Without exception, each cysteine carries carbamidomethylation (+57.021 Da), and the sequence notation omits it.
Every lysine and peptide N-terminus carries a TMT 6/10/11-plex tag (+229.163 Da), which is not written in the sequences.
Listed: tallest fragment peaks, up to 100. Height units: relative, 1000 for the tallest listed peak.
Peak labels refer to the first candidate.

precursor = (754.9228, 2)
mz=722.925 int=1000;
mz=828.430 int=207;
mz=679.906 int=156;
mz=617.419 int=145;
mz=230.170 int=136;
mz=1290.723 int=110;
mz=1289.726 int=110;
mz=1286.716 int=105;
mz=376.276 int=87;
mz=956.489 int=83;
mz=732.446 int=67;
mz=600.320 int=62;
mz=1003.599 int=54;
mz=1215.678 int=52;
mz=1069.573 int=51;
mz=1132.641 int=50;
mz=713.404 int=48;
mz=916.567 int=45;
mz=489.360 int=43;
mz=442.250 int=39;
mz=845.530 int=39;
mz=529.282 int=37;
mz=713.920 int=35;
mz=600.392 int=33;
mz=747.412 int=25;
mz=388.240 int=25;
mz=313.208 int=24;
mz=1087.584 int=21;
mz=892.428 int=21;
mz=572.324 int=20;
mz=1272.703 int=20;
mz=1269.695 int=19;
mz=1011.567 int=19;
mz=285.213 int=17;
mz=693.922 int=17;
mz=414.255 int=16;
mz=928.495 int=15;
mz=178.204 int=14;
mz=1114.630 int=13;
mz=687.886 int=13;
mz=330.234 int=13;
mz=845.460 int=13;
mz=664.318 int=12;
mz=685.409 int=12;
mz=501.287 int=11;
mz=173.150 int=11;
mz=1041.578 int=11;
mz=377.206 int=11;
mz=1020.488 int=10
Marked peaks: 376.276 [y1 +K] | 489.360 [y2 +L] | 617.419 [y3 +Q] | 732.446 [y4 +D] | 845.530 [y5 +L] | 916.567 [y6 +A] | 1003.599 [y7 +S] | 1132.641 [y8 +E] | 377.206 [b1 +M(+15.99)] | 664.318 [b4 +ESA] | 892.428 [b6 +LD] | 1020.488 [b7 +Q] | 600.392 [y3-NH3] | 1114.630 [y8-H2O] | 442.250 [b2-CH4SO] | 529.282 [b3-CH4SO] | 600.320 [b4-CH4SO] | 713.404 [b5-CH4SO] | 828.430 [b6-CH4SO] | 956.489 [b7-CH4SO] | 1069.573 [b8-CH4SO] | 722.925 [precursor-CH4SO^2] | 230.170 [cleaved tag]
Peptide call: M(+15.99)ESALDQLK (secure, 99%)
Formula: C59[13C]8H115N13[15N]2O21S | Calculated monoisotopic mass: 1507.8322 Da | Share of listed intensity explained: 72% | Cleavages seen: 8 of 8 | Protein's organism: Mus musculus | Measured neutral mass: 1507.831 Da | Stretches of unproven order: none

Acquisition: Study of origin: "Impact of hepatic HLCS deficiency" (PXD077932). Organism: Mus musculus. Conditions of this sample: run type: fraction series; material: liver; genotype: Hlcs floxed; time: 24 h fasted; tmt mix: eGFP-injected control and iCre-injected Hlcs liver knockout; fraction: 14. The peptides result from digestion with trypsin. Measured on Orbitrap Fusion Lumos (HCD).